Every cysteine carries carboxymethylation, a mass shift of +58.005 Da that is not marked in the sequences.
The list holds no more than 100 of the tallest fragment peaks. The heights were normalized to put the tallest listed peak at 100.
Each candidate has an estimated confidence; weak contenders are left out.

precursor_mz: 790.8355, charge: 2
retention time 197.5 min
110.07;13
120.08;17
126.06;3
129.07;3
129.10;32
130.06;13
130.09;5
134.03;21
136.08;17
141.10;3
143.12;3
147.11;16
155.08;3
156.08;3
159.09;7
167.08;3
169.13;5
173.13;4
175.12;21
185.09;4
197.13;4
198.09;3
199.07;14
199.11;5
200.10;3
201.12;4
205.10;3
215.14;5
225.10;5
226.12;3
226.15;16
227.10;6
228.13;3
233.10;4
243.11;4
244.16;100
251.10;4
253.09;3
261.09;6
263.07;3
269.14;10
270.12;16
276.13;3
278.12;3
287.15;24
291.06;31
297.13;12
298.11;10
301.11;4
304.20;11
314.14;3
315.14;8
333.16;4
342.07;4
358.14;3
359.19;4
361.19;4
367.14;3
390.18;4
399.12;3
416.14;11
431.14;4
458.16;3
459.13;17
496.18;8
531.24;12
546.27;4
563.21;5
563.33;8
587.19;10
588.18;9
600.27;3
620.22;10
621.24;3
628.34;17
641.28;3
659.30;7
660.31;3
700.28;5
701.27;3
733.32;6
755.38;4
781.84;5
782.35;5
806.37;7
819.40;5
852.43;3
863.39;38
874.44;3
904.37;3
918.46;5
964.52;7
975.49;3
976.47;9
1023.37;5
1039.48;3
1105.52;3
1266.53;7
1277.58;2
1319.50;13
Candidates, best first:
  QWCEIGFQGDDPK (near certain, 99%)
Elemental formula: C69H97N17O24S | Precursor error: -3.1 ppm | Neutral mass: 1579.656 Da
Assigned peaks:
y2: 244.16
y8: 863.39
y1-H2O: 129.10
internal-CE: 291.06
a2: 287.15
imm(F): 120.08
b3-NH3: 459.13
y1: 147.11
y2-H2O: 226.15
b11-H2O: 1319.50
y5: 531.24
b2-H2O: 297.13
internal-QGDD: 416.14
b2-NH3: 298.11
b4-H2O: 587.19
y9: 976.47
b4-NH3: 588.18
b2: 315.14
imm(W): 159.09
y11: 1266.53
y6: 659.30
y7: 806.37
y1-NH3: 130.09
precursor-H2O(2+): 781.84
b5-H2O: 700.28
internal-GFQG: 390.18
y3: 359.19
internal-GFQ: 333.16
internal-QGD: 301.11
internal-FQ: 276.13
b3-H2O: 458.16
internal-CE-CO: 263.07
y10: 1105.52
b7-H2O: 904.37
internal-GF: 205.10
y6-H2O: 641.28
b5-NH3: 701.27

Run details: Species listed for the study: Callithrix jacchus and Mus musculus. Sample conditions: health: normal; time: adult; extract: postsynaptic density fraction. Protein cleavage by trypsin. Fragmentation was carried out by HCD, with Q Exactive HF-X as the instrument.